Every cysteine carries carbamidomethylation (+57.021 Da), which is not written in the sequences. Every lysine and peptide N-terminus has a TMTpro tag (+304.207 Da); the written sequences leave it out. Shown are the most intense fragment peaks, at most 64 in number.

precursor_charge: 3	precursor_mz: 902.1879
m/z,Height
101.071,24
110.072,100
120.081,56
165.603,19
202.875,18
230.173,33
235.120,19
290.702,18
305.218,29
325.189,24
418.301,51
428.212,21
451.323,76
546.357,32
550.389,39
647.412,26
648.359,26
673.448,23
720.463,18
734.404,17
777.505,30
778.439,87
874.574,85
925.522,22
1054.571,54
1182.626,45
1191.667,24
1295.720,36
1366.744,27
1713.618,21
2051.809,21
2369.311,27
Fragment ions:
- imm(H), 110.072
- b4+, 778.439
- y5+, 874.574
- y1+, 451.323
- imm(F), 120.081
- b6+, 1054.571
- b1+, 418.301
- b7+, 1182.626
- y2+, 550.389
- b8+, 1295.720
- b2+, 546.357
- y4+, 777.505
- intact tag, 305.218
- b9+, 1366.744
- b3+, 647.412
- imm(Q), 101.071
- int. PNI, 325.189
- b5+, 925.522
- int. HP, 235.120
Interpretation: IQTMFEQLALVDHPNIVK
Assignment confidence: 99%
Precursor error: +5.2 ppm
Intensity explained: 75%
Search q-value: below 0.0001
From protein: Nuclear receptor-binding protein 2 (Nrbp2, Q91V36)
Organism: Mus musculus
Order taken from the database: L10-H13, N15-I16

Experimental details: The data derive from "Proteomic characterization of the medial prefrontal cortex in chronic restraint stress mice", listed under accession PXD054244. In terms of species, the sample is from Mus musculus. Sample conditions: material: medial prefrontal cortex. enzyme=trypsin. Mass spectrometer used: Orbitrap Fusion Lumos.